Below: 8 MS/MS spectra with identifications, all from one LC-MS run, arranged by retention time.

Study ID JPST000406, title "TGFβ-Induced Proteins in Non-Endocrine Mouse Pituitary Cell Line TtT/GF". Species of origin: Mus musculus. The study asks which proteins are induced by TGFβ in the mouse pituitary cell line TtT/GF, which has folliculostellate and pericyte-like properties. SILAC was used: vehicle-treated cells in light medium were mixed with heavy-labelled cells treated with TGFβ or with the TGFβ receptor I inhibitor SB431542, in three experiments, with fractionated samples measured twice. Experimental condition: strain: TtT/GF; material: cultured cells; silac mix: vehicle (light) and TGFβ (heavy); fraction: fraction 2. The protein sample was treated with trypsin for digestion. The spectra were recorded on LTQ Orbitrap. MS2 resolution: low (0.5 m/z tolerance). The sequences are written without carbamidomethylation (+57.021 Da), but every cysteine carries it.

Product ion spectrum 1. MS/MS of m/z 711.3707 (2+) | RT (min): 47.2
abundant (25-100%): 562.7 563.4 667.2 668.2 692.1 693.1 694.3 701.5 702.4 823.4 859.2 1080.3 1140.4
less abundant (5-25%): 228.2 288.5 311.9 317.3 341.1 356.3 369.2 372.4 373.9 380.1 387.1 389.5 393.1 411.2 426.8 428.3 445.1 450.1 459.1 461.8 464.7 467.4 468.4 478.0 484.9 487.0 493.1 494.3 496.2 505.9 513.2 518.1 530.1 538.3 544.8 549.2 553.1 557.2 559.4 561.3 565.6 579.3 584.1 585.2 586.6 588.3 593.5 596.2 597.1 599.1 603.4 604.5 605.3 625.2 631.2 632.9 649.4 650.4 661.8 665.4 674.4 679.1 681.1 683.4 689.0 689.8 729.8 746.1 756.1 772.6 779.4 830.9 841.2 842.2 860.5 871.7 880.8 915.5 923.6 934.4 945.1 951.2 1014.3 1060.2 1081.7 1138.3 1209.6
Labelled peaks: 692.1 -> y6, 702.4 -> precursor-H2O^2, 563.4 -> y5, 823.4 -> y7, 859.2 -> b7, 1080.3 -> y9, 1140.4 -> b10, 951.2 -> y8, 1209.6 -> y10, 841.2 -> b7-H2O, 661.8 -> y11^2, 599.1 -> b5, 842.2 -> b7-H2O isotope, 934.4 -> y8-NH3
Proposed peptides:
- VIEEQMEPALEK(+6.02), 0.99
Formula: C55[13C]6H102N14O22S
Calculated monoisotopic mass: 1420.7215 Da
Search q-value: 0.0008

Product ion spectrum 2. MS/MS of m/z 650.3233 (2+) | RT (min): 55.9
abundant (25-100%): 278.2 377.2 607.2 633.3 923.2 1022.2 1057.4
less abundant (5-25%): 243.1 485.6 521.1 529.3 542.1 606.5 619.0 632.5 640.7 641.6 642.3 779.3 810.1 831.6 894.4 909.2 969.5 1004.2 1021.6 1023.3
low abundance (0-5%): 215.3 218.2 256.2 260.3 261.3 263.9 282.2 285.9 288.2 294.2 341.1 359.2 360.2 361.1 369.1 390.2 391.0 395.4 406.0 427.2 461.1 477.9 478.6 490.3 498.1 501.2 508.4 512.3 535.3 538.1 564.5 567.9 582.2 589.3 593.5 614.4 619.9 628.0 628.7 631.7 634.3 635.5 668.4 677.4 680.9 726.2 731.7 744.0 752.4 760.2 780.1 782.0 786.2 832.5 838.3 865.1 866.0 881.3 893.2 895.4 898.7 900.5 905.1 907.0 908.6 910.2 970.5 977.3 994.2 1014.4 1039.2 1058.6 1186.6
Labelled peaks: 1022.2 -> b8, 1057.4 -> y8, 278.2 -> y2, 377.2 -> y3, 923.2 -> b7, 529.3 -> y8^2, 894.4 -> y7, 243.1 -> b2, 1004.2 -> b8-H2O, 642.3 -> precursor-NH3^2, 1023.3 -> b8 isotope, 779.3 -> y6, 521.1 -> b4, 810.1 -> b6, 780.1 -> y6 isotope, 1058.6 -> y8 isotope, 490.3 -> y4, 895.4 -> y7 isotope, 359.2 -> y3-H2O, 1186.6 -> y9, 406.0 -> b3
Proposed peptides:
- IEYDCELVPR(+6.02), 0.99
Formula: C50[13C]6H88N14O19S
Calculated monoisotopic mass: 1298.6272 Da
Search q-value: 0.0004

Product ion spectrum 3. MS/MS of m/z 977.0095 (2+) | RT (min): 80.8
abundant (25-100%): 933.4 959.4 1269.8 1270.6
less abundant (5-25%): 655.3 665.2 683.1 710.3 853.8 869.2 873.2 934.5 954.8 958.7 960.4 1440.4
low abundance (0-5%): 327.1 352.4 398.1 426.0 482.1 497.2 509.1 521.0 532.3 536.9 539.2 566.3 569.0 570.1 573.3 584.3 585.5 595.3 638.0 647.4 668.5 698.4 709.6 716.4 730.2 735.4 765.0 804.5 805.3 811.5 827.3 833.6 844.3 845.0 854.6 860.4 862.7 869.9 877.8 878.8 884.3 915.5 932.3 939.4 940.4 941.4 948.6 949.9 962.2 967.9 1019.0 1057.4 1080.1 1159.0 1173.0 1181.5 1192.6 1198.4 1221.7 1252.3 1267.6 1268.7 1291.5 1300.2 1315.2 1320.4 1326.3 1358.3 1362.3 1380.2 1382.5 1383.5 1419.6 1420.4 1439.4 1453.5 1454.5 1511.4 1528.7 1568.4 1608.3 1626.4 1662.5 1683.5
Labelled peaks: 1270.6 -> y11, 683.1 -> b8, 869.2 -> y17-H2O^2 or y17-NH3^2, 665.2 -> b8-H2O, 1440.4 -> y13, 1626.4 -> b16, 1383.5 -> y12, 327.1 -> y3, 967.9 -> precursor-H2O^2, 570.1 -> b7, 573.3 -> y5, 877.8 -> y17^2, 426.0 -> y4
Proposed peptides:
- VVADGAGLPGEEWVFVSSK(+6.02), 0.99
Formula: C83[13C]6H135N21O28
Calculated monoisotopic mass: 1951.9987 Da
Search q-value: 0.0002

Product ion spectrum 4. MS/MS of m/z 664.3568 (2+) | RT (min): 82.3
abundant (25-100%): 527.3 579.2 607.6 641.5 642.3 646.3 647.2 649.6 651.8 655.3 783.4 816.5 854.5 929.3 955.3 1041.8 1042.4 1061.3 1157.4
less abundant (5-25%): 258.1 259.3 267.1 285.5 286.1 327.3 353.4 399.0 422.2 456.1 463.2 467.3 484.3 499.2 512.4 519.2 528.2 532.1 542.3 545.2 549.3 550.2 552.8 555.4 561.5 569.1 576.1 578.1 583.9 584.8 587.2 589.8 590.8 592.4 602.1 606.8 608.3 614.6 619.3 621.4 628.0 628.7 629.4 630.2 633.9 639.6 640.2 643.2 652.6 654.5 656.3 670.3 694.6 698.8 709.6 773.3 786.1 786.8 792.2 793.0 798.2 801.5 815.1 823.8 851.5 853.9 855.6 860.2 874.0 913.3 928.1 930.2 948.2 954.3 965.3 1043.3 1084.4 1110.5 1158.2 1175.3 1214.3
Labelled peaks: 655.3 -> precursor-H2O^2, 929.3 -> y7, 783.4 -> b7-H2O, 1042.4 -> y8, 816.5 -> y6, 1061.3 -> b9, 527.3 -> y4, 512.4 -> b5, 267.1 -> y2, 286.1 -> b3, 801.5 -> b7, 1043.3 -> y8 isotope, 399.0 -> b4, 606.8 -> y10^2, 930.2 -> y7 isotope, 484.3 -> a5, 258.1 -> a3, 528.2 -> y4 isotope
Proposed peptides:
- DGIILCEFINK(+6.02), 0.99
Formula: C53[13C]6H96N14O18S
Calculated monoisotopic mass: 1326.6949 Da
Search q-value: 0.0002

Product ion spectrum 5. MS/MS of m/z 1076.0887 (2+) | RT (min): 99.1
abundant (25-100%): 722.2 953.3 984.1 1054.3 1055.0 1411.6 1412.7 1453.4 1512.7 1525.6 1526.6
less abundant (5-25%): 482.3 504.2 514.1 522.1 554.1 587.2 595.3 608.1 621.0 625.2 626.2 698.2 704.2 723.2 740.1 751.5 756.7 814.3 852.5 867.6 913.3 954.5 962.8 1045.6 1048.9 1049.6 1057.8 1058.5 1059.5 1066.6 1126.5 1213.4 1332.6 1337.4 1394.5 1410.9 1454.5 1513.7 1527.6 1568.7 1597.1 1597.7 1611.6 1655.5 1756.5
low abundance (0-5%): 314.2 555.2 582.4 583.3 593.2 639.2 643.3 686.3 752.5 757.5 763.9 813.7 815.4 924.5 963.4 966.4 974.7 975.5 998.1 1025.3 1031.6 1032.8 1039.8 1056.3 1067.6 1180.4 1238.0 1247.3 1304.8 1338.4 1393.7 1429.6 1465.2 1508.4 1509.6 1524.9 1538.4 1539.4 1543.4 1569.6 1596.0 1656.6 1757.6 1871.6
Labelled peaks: 1411.6 -> y13, 1512.7 -> y14, 1412.7 -> y13 isotope, 722.2 -> b7-H2O, 953.3 -> y9, 1513.7 -> y14 isotope, 1066.6 -> y10, 595.3 -> y5, 522.1 -> b5-H2O, 482.3 -> y4, 852.5 -> y8, 1611.6 -> y15, 621.0 -> b6-H2O, 1213.4 -> y11, 954.5 -> y9 isotope, 751.5 -> y7, 1049.6 -> y10-NH3, 740.1 -> b7, 723.2 -> b7-H2O isotope, 1180.4 -> b11-H2O, 639.2 -> b6, 1429.6 -> a14, 752.5 -> y7 isotope, 1393.7 -> y13-H2O
Proposed peptides:
- EPPTDVTPTFLTTGVLSTLR(+6.02), 0.98
Formula: C90[13C]6H157N23O32
Calculated monoisotopic mass: 2150.1566 Da
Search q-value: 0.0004

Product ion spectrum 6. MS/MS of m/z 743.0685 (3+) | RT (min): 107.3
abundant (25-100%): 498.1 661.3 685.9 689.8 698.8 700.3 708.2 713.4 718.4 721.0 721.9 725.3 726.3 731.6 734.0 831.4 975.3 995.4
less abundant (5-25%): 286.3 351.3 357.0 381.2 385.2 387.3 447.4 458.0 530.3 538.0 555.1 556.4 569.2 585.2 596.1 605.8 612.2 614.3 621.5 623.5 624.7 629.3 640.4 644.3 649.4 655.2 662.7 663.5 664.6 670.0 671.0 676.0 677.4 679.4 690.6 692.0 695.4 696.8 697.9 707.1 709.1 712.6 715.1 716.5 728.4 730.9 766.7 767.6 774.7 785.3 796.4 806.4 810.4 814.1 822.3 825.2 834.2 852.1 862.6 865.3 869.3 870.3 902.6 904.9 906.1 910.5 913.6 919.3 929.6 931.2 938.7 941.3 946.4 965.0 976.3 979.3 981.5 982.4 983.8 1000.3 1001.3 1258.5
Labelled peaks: 689.8 -> b14-H2O^2, 718.4 -> y6, 831.4 -> y7, 700.3 -> y6-H2O, 995.4 -> b19^2, 698.8 -> b14^2, 661.3 -> y5, 498.1 -> y4, 713.4 -> b7, 623.5 -> y11^2, 695.4 -> b7-H2O, 351.3 -> y3, 644.3 -> y5-NH3, 649.4 -> b13^2, 585.2 -> b6, 605.8 -> b12^2
Proposed peptides:
- LGDAVEQGVINNSVLGYFIGR(+6.02), 0.99
Formula: C93[13C]6H157N27O31
Calculated monoisotopic mass: 2226.1740 Da
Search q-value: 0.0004

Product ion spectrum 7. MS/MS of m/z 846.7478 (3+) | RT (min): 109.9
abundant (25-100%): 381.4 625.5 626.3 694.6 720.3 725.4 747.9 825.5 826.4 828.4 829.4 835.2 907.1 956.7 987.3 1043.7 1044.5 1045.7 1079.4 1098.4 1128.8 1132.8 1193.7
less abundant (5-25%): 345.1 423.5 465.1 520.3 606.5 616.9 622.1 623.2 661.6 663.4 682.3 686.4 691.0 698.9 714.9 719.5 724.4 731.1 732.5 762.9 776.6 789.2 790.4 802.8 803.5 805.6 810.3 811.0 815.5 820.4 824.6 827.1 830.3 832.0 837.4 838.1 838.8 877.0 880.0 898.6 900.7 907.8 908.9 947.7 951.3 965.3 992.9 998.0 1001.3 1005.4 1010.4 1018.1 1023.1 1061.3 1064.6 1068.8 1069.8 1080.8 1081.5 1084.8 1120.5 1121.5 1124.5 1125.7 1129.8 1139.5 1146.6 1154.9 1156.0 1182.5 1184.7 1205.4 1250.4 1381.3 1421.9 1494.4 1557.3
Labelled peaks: 1128.8 -> b21^2, 747.9 -> b14^2, 626.3 -> y5, 956.7 -> b18^2, 1044.5 -> y9, 1193.7 -> b22^2, 625.5 -> b12^2, 725.4 -> y6, 907.1 -> b17^2, 1079.4 -> b20^2, 987.3 -> y8, 381.4 -> y3, 776.6 -> b15^2, 1250.4 -> b12, 1064.6 -> b10
Proposed peptides:
- ILQSSSEVGYDAMLGDFVNMVEK(+6.02), 0.90
Formula: C104[13C]6H174N26O38S2
Calculated monoisotopic mass: 2537.2125 Da
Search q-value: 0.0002

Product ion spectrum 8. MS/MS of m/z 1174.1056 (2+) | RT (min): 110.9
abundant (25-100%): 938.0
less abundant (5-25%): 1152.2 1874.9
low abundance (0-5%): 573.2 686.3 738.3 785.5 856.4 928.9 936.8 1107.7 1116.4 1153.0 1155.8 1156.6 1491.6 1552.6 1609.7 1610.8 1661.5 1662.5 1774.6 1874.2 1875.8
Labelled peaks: 938.0 -> y20^2, 1874.9 -> y20, 686.3 -> y6, 1609.7 -> y17, 1661.5 -> b20, 856.4 -> y8, 1610.8 -> y17 isotope, 573.2 -> y5, 1662.5 -> b20 isotope, 1491.6 -> b18
Proposed peptides:
- DGGSGVPPAGPGAASEALAVLTSFGR(+6.02), 0.90
Formula: C95[13C]6H161N29O35
Calculated monoisotopic mass: 2346.1911 Da
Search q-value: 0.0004